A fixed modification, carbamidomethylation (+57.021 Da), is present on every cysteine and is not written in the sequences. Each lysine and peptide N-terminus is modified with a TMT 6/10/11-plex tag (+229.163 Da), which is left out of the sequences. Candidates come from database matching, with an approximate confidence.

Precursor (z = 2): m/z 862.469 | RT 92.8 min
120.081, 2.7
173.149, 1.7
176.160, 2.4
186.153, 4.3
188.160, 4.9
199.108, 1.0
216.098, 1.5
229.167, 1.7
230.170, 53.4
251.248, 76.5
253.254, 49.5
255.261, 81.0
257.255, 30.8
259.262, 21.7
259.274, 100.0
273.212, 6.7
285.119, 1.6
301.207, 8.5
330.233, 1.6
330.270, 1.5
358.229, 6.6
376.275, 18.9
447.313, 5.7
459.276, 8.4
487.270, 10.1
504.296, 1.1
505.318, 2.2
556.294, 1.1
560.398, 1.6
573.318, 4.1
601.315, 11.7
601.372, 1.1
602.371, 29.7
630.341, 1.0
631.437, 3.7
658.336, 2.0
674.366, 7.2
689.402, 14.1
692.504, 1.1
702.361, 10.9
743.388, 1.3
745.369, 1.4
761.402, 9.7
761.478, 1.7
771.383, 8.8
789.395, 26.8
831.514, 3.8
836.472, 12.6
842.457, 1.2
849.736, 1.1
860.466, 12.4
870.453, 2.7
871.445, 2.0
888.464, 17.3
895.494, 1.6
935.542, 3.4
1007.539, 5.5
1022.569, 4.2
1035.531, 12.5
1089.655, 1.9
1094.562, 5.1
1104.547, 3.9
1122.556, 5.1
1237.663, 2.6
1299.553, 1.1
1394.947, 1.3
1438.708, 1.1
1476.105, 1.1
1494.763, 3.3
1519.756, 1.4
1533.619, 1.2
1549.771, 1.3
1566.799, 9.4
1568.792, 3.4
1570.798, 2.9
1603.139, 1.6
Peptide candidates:
1) AGENTSVFSPEK | 99%
PTMs: only the fixed ones | Molecular formula: C70[13C]8H124N16[15N]2O25 | Backbone bonds with an ion: 11 of 11 | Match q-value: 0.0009 | Protein: phosphoenolpyruvate carboxykinase (GTP) (MGAL_10B018446, A0A8B6CG53) | Residues: 6-17 | Organism: Mytilus galloprovincialis | Order taken from the database: none
Marked peaks:
120.08  F immonium
230.17  intact tag
273.21  a(1)
301.21  b(1)
330.23  a(2)
358.23  b(2)
376.28  y(1)
459.28  a(3)
487.27  b(3)
505.32  y(2)
573.32  a(4)
601.32  b(4)
602.37  y(3)
674.37  a(5)
689.40  y(4)
702.36  b(5)
761.40  a(6)
771.38  b(6)-H2O
789.40  b(6)
836.47  y(5)
860.47  a(7)
870.45  b(7)-H2O
888.46  b(7)
935.54  y(6)
1007.54  a(8)
1022.57  y(7)
1035.53  b(8)
1094.56  a(9)
1104.55  b(9)-H2O
1122.56  b(9)
1237.66  y(9)

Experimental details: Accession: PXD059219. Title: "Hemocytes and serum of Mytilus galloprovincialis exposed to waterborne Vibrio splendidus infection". The specimen is from Mytilus galloprovincialis. Experimental condition: run type: fraction series; material: hemocytes; tmt mix: 5 control and 5 Vibrio splendidus infected pools; fraction: high pH fraction 4. The enzyme used for digestion was trypsin. MS/MS acquired on LTQ Orbitrap Elite.